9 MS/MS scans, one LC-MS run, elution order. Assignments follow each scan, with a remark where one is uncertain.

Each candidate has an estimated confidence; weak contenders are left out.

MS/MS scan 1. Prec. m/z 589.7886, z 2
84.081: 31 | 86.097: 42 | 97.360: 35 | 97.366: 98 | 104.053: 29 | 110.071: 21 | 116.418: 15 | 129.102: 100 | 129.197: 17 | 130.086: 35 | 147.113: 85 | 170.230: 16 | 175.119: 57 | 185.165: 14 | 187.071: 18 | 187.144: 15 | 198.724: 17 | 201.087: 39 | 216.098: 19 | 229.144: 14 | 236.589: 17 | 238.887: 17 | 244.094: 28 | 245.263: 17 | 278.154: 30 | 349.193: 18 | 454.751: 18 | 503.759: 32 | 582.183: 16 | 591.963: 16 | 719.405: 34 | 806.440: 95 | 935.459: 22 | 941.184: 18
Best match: GDAESKIEAMK - 0.98
Modifications: none; Calculated mass: 1177.5649 Da; Precursor error: -1.9 ppm; Cleavages seen: 7 of 10; Observed mass: 1177.563 Da
Matched peaks: 147.113: y1, 278.154: y2, 349.193: y3, 719.405: y6, 806.440: y7, 503.759: y9++, 244.094: b3, 129.102: y1-H2O, 130.086: y1-NH3, 216.098: a3, 187.071: int(DA), 201.087: int(AE), 84.081: immonium K-NH3, 86.097: immonium L/I, 104.053: immonium M

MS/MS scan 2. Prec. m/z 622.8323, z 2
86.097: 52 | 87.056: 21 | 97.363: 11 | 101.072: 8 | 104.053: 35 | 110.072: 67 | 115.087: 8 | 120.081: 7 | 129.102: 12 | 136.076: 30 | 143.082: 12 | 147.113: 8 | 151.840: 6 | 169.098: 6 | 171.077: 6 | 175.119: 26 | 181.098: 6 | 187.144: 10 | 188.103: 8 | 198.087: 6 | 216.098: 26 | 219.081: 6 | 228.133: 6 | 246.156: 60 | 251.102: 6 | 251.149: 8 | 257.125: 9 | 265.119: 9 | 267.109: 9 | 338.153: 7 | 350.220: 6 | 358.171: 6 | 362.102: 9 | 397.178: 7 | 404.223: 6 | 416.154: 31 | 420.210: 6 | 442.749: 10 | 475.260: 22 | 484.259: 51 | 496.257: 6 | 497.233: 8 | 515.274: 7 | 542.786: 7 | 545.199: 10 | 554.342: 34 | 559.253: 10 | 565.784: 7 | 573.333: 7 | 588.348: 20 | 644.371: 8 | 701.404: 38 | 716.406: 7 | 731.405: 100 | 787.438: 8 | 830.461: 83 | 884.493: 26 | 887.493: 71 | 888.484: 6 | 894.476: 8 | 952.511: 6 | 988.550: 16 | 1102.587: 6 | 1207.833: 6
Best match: no confident match
Observed mass: 1243.650 Da
Seems to contain ions of: MDDPAQIAASAR, 2+, precursor 623.30. Ions: 175.119: y1, 246.156: y2, 362.102: b3, 404.223: y4, 475.260: y5, 588.348: y6, 716.406: y7, 787.438: y8, 884.493: y9

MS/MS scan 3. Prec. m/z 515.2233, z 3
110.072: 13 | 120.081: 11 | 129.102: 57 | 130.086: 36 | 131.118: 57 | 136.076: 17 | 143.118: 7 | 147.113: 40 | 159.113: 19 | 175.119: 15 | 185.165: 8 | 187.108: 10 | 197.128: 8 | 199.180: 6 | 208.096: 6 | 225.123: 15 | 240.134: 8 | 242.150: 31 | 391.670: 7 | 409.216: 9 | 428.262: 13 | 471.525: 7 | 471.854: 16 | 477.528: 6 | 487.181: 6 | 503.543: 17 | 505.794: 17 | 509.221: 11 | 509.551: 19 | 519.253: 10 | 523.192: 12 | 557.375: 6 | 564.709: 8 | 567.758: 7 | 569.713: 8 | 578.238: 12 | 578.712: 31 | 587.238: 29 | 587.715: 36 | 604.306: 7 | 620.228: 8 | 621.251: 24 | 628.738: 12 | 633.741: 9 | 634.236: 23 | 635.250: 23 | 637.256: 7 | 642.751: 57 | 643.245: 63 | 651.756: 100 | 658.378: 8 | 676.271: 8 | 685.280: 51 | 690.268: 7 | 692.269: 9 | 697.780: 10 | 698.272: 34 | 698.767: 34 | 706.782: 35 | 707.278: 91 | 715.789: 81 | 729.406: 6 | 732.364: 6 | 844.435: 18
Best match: unknown
Observed mass: 1542.648 Da

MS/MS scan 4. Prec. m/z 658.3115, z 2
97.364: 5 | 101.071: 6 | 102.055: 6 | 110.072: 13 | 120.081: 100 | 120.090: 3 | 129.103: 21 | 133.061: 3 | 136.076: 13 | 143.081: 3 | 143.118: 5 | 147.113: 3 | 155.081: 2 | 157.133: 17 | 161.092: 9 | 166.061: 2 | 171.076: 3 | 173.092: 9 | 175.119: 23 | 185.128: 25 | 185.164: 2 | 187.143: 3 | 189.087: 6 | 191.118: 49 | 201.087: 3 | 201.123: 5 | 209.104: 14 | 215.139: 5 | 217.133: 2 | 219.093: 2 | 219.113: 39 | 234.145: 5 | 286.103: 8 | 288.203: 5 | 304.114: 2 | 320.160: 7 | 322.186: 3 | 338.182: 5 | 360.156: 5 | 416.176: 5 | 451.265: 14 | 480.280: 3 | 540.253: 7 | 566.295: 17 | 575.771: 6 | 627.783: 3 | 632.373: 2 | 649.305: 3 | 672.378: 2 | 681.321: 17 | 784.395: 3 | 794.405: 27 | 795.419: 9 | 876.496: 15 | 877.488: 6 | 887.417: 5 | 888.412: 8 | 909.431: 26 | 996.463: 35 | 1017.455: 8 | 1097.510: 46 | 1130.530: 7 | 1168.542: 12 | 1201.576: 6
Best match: no peptide assigned
Observed mass: 1314.608 Da

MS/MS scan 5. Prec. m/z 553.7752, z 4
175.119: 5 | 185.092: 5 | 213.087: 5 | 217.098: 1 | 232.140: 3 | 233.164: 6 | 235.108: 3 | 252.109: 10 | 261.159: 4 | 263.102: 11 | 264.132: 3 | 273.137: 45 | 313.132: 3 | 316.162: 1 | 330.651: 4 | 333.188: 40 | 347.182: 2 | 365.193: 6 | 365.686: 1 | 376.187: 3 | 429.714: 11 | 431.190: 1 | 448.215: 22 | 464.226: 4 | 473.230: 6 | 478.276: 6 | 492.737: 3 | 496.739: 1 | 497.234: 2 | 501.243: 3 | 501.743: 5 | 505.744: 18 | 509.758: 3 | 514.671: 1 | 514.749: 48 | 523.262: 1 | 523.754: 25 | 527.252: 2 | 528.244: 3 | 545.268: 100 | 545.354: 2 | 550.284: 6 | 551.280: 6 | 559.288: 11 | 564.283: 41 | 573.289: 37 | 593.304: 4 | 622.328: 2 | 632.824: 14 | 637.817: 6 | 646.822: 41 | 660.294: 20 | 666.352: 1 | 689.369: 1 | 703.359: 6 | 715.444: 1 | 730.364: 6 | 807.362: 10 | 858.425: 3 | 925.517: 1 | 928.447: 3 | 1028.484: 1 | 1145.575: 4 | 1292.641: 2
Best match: no confident match
Observed mass: 2211.072 Da

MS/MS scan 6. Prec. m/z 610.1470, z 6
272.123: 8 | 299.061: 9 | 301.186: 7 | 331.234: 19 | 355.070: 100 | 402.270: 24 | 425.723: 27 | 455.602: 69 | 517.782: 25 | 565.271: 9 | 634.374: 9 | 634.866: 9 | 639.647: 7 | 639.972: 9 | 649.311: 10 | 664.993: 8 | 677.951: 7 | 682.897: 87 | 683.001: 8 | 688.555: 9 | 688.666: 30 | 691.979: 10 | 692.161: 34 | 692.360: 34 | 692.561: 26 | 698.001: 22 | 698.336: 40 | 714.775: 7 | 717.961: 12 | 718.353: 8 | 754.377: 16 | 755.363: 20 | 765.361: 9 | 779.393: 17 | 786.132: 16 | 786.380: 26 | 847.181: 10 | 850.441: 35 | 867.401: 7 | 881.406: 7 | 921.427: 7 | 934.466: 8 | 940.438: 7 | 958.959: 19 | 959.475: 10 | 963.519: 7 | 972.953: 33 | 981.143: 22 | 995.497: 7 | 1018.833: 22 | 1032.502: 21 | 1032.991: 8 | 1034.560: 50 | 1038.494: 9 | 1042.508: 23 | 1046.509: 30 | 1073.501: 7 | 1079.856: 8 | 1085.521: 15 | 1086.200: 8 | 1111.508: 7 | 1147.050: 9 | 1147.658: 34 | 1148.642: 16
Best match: unassigned
Observed mass: 3654.838 Da

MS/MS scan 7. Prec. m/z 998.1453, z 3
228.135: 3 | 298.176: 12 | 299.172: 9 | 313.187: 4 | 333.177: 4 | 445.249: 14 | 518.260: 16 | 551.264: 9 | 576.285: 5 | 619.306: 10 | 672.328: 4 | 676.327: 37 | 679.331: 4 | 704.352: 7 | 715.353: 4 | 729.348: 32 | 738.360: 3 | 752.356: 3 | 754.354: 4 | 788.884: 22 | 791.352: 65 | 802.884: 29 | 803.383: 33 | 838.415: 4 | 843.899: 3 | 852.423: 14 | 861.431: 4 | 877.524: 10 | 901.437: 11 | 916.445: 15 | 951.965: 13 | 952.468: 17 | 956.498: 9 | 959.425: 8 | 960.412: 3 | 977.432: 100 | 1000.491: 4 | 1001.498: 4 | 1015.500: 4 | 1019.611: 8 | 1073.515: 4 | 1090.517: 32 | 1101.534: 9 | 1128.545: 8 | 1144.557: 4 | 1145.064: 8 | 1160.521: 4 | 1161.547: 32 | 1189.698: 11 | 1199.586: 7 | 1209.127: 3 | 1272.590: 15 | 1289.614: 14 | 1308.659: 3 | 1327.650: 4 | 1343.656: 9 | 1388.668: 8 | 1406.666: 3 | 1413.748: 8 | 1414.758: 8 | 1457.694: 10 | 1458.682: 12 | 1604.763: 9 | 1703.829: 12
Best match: not identified
Observed mass: 2991.414 Da

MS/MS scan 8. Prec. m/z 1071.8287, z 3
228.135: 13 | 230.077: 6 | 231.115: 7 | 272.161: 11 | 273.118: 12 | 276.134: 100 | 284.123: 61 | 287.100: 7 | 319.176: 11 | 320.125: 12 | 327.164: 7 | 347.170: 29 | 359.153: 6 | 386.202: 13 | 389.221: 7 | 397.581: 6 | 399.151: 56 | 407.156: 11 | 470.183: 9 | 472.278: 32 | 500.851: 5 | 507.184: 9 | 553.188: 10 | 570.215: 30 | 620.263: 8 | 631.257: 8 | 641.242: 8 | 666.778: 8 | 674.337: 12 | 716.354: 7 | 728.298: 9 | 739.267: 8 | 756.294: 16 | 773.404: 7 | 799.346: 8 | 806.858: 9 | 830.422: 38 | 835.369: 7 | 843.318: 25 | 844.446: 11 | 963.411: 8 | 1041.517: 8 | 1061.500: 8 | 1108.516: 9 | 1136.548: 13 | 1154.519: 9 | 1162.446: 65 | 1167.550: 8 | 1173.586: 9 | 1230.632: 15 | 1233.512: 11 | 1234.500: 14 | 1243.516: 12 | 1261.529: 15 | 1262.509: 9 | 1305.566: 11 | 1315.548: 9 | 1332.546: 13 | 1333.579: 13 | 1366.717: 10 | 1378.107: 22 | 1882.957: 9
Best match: not identified
Observed mass: 3212.464 Da
Seems to contain ions of: DNYNIPLIHADESELFLSALEGVSDPEVK, 3+, precursor 1072.20. Ions: 230.077: b2, 472.278: y4, 507.184: b4, 620.263: b5, 674.337: y6, 773.404: y7, 830.422: y8

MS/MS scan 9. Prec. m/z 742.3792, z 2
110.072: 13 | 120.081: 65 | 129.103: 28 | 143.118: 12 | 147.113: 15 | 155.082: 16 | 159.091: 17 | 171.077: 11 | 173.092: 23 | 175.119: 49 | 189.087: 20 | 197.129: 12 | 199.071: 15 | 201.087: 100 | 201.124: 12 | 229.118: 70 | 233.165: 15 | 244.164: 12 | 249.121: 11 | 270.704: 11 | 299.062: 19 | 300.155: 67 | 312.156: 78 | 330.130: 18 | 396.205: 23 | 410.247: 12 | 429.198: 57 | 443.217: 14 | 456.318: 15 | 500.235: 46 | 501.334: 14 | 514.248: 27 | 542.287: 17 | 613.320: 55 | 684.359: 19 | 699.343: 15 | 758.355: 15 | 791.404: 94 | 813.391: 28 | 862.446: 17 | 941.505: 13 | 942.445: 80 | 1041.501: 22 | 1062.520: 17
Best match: not identified
Observed mass: 1482.744 Da

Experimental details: Taxonomy: Paracoccus denitrificans SD1. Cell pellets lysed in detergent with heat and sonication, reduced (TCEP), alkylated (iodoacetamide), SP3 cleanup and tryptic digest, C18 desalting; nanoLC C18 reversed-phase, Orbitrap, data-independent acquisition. Conditions of this sample: material: cells. The proteins had been digested by trypsin. MS instrument: Orbitrap Exploris 480 | fragmentation: HCD.